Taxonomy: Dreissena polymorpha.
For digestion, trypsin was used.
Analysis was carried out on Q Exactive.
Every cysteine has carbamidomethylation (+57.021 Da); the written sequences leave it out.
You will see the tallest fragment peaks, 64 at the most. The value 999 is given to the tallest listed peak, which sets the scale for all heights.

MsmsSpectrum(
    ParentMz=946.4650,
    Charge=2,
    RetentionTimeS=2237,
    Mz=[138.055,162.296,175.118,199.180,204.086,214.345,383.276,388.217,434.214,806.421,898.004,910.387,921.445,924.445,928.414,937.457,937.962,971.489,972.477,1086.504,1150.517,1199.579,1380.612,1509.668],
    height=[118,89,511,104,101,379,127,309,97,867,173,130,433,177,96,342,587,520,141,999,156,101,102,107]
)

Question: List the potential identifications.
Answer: IIRETENDDLTGTMQR (99%)

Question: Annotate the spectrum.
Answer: y1 (175.118); a2 (199.180); b3 (383.276); y3 (434.214); y7 (806.421); y8 (921.445); parent-18^2 (937.457); parent-17^2 (937.962); b8 (971.489); b9 (1086.504); y10 (1150.517); b10 (1199.579); y12 (1380.612); y13 (1509.668)